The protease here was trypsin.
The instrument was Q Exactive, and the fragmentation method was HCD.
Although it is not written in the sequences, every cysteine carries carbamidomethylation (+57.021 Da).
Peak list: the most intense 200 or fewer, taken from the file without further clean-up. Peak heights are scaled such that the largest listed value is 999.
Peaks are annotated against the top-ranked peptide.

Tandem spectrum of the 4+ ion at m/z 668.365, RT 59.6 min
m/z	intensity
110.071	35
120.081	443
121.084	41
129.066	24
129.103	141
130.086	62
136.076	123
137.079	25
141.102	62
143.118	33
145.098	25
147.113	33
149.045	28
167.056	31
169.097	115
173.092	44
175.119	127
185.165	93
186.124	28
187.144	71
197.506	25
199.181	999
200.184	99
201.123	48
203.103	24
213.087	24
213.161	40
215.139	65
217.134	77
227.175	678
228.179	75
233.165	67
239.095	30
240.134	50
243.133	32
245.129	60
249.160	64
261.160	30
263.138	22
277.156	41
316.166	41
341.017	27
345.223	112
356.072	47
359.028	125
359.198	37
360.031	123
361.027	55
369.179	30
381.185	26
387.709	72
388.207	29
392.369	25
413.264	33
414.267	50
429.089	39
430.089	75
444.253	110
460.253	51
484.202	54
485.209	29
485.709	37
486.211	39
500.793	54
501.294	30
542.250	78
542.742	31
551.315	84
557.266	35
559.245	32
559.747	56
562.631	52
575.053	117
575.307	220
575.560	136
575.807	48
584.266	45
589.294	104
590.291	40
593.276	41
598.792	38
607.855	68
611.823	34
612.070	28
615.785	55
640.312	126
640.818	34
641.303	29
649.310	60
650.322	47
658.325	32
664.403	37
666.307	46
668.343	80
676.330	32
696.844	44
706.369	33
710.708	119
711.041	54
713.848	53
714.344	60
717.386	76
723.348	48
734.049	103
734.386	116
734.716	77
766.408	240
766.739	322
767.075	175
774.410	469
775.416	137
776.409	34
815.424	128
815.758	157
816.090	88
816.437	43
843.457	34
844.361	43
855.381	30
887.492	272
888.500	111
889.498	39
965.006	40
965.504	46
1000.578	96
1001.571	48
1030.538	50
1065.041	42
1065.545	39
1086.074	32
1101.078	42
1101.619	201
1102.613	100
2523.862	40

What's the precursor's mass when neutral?
2669.431 Da, the result of (m/z minus 1.00728) times 4.

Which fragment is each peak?
ion	m/z
a2	199.181
b2	227.175
y7	774.410
immonium F	120.081
y21^3+ isotope	766.739
y8	887.492
y21^3+	766.408
y21^4+ isotope	575.307
y10	1101.619
y21^3+ 2nd isotope	767.075
y22^3+ isotope	815.758
y7 isotope	775.416
y21^4+ 2nd isotope	575.560
y22^3+	815.424
y1	175.119
y21^4+	575.053
y20^3+ isotope	734.386
int. PA	169.097
y3	345.223
y8 isotope	888.500
y8^2+	444.253
y5	589.294
y20^3+	734.049
a2 isotope	200.184
y9	1000.578
y22^3+ 2nd isotope	816.090
y10^2+	551.315
int. FP-CO	217.134
y20^3+ 2nd isotope	734.716
y6	717.386
b2 isotope	228.179
y7^2+	387.709
int. IT-CO	187.144
y11^2+	607.855
int. IF-CO	233.165
int. IT	215.139
int. PA-CO	141.102
int. FP	245.129
y9^2+	500.793
int. PAAED	484.202
y15^3+	562.631
y4	460.253
int. PAA	240.134
y21^4+ 3rd isotope	575.807
y17^2+ isotope	965.504
y19^2+	1065.041
immonium F isotope	121.084
int. FPA	316.166
y17^2+	965.006
y8 2nd isotope	889.498
y19^2+ isotope	1065.545
y6^2+	359.198
y12^2+	664.403
b14-H2O^2+	776.409
y15^2+	843.457
y22^4+	611.823
y9^2+ isotope	501.294
int. PAAE	369.179
int. IF	261.160
int. PAAED isotope	485.209
y7^2+ isotope	388.207
y22^4+ isotope	612.070
int. GK	186.124

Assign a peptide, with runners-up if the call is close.
IIFPAAEDKDQDLITIIGKEDAVR
Certainty: near certain